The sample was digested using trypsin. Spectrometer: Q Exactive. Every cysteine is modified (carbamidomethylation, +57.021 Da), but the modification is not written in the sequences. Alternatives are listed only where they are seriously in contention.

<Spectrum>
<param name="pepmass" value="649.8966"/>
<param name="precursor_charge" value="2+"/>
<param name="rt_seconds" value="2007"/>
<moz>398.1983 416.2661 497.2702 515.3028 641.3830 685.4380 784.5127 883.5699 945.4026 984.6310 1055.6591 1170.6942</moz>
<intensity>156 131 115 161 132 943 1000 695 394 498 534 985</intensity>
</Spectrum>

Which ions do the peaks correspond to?
- y3, 416.2661
- b5-18, 497.2702
- parent-17^2, 641.3830
- y6, 685.4380
- y7, 784.5127
- y8, 883.5699
- y9, 984.6310
- y10, 1055.6591
- y11, 1170.6942

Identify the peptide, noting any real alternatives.
KDATVVGLVLQR 99%

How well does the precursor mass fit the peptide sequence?
Compared with the calculated m/z (649.8932), the error amounts to +5.3 ppm.